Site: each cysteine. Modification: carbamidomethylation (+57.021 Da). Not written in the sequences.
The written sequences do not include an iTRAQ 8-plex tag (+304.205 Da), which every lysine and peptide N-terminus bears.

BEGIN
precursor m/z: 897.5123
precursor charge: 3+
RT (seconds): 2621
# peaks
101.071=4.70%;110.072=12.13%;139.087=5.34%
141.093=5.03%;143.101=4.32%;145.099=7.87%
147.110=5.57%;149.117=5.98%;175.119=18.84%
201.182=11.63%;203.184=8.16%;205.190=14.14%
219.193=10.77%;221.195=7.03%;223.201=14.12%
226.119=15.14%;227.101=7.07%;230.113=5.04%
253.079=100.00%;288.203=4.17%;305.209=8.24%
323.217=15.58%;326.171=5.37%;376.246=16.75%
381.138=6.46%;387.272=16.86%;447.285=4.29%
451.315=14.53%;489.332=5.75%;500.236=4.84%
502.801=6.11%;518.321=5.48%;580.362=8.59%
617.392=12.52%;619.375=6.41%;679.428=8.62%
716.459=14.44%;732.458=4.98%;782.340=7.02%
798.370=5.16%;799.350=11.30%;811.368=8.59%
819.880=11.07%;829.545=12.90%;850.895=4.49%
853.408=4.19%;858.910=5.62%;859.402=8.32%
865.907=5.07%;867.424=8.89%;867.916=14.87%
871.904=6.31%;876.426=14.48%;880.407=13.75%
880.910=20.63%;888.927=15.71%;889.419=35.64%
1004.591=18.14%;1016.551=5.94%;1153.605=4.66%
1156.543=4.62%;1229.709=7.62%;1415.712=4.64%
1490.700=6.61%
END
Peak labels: 451.315 y1 +K, 580.362 y2 +E, 679.428 y3 +V, 1004.591 y6 +PEV, 502.801 y6^2+, 1229.709 y8 +PQ, 376.246 b1 +A, 489.332 b2 +L, 617.392 b3 +Q, 716.459 b4 +V, 829.545 b5 +I, 101.071 Imm-Q
First choice: ALQVITQSSQTPQPEVVEK
Chance of being right: 99%
Calculated mass: 2689.5112 Da
Precursor mass error: +1.4 ppm
Bond coverage: 10 of 18
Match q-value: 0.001
Protein: Putative ribosome-binding protein 1 isoform X4 (C7M84_002150, A0A3R7N799)
Position in protein: 13-31
Species: Penaeus vannamei
Measured neutral mass: 2689.515 Da
Residues whose order the peaks leave open: T6-T11, P12-Q13, P14-V16

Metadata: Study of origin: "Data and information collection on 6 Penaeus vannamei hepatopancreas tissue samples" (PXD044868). The origin of the sample is Penaeus vannamei. Sample conditions: material: hepatopancreas; treatment: white spot syndrome virus infection; time: 12 h post infection. The peptides result from digestion with trypsin. Acquisition was done on Q Exactive HF.